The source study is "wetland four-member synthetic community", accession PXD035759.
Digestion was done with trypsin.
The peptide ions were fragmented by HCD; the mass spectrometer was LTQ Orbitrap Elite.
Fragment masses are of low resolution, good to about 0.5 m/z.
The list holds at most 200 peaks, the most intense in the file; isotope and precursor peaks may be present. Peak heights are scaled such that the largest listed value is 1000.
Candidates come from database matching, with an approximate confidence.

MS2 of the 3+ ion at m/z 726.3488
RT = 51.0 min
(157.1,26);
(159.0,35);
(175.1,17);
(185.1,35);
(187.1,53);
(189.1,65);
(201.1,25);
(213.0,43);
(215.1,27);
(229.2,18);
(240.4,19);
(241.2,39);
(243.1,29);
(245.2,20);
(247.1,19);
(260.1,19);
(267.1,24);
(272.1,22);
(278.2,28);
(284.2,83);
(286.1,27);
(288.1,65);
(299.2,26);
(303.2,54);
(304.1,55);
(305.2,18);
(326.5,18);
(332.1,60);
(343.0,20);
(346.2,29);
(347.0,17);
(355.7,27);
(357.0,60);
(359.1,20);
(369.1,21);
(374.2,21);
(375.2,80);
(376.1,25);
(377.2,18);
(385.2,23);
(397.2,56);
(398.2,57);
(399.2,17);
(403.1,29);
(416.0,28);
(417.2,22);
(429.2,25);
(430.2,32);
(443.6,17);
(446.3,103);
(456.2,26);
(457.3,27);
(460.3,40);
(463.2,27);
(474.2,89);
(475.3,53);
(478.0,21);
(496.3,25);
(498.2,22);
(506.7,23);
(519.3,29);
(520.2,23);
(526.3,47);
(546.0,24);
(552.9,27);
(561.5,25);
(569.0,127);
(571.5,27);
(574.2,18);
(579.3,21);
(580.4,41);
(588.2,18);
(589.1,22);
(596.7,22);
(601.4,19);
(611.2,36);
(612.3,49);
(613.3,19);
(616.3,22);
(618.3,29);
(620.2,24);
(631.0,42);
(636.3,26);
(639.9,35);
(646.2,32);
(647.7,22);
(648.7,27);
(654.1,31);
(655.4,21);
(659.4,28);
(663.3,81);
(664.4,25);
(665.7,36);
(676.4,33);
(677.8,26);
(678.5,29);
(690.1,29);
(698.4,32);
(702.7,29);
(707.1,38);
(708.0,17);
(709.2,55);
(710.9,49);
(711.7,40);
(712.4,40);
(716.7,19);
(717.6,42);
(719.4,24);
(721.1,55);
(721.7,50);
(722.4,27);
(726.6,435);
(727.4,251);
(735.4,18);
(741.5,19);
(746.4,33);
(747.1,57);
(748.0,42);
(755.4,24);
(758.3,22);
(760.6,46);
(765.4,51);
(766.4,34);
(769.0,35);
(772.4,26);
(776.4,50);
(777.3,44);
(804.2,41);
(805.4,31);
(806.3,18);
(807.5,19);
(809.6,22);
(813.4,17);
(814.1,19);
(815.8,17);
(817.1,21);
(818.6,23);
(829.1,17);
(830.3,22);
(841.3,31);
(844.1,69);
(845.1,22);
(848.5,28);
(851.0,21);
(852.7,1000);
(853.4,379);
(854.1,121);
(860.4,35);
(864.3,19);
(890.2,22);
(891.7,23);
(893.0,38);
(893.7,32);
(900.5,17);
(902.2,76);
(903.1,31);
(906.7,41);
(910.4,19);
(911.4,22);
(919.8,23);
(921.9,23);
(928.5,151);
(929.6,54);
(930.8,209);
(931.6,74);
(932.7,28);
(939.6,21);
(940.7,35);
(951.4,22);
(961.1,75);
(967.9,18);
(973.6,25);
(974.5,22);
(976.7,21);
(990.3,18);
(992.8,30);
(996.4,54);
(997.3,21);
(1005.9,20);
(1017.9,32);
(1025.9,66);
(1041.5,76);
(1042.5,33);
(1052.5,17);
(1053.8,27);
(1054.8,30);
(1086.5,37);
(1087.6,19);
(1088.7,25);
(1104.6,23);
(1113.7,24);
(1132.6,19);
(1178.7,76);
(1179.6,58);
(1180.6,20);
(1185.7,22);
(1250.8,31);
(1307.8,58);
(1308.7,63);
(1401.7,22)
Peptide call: ADMGVPDAIEHLYFVSEQR
Probability correct: 99%
PTMs: none
Monoisotopic mass: 2176.0259 Da
Intensity explained: 26%
Bonds covered: 11 of 18
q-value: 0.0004
Protein match: DEAD/DEAH box helicase domain protein (Ccel_0124, B8I4F8)
Species: Ruminiclostridium cellulolyticum
Neutral mass: 2176.025 Da
Explained peaks:
m/z 187.1: b2
m/z 303.2: y2
m/z 375.2: b4
m/z 376.1: b4 M+1
m/z 446.3: a5
m/z 474.2: b5
m/z 519.3: y4
m/z 569.0: b11++
m/z 765.4: y6
m/z 852.7: y14++
m/z 928.5: y7
m/z 929.6: y7 M+1
m/z 930.8: y16++
m/z 1041.5: y8
m/z 1042.5: y8 M+1
m/z 1178.7: y9
m/z 1179.6: y9 M+1
m/z 1307.8: y10